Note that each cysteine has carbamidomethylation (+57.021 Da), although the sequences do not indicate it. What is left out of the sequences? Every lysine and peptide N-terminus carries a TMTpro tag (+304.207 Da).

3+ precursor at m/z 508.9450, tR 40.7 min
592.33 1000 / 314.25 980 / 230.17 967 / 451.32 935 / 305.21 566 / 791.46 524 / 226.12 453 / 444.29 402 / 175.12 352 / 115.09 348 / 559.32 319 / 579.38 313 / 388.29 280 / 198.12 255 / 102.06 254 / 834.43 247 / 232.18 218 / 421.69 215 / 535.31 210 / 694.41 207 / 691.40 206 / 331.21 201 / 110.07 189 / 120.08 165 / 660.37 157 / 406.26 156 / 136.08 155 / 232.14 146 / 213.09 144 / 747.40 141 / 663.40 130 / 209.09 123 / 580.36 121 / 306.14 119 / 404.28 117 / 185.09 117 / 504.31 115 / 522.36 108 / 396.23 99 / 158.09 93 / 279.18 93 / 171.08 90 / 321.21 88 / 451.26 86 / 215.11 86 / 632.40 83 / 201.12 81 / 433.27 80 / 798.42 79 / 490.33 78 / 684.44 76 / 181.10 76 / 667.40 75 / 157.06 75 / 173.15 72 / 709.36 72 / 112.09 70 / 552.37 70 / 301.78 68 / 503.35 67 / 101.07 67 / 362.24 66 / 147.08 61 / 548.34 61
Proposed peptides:
1. TEGVSSTDIVGR | 0.99
Modified residues: only the fixed ones
Theoretical neutral mass: 1523.8116 Da
Error: +1.0 ppm
Matched intensity: 35%
Cleavages seen: 11 of 11
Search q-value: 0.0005
Protein match: Ethanolamine-phosphate cytidylyltransferase (PECT1, Q9ZVI9)
Position in protein: 177-188
Taxon: Arabidopsis thaliana
Explained peaks: 592.33 (b3), 305.21 (whole tag), 444.29 (y4), 175.12 (y1), 559.32 (y5), 102.06 (imm. E), 834.43 (y8), 535.31 (b2), 691.40 (b4), 331.21 (y3), 660.37 (y6), 406.26 (b1), 232.14 (y2), 747.40 (y7), 663.40 (a4), 158.09 (y1-NH3), 215.11 (y2-NH3), 112.09 (imm. R-NH3)

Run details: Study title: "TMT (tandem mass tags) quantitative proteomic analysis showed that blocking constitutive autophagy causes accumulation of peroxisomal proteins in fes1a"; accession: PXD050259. In terms of species, the sample is from Arabidopsis thaliana. The study asks how autophagy contributes to acquired thermotolerance in Arabidopsis lacking the HSP70 co-chaperone FES1a. atg7 and atg7 fes1a seedlings were heat-acclimated, exposed to lethal heat stress and allowed to recover for 24 h, with unstressed seedlings as controls, in three biological replicates. Proteomes were compared by TMT quantitative proteomics. Conditions of this sample: material: seedlings; medium: MS solid medium. enzyme=trypsin. Peptides were fragmented with HCD and the spectra were recorded on Q Exactive HF.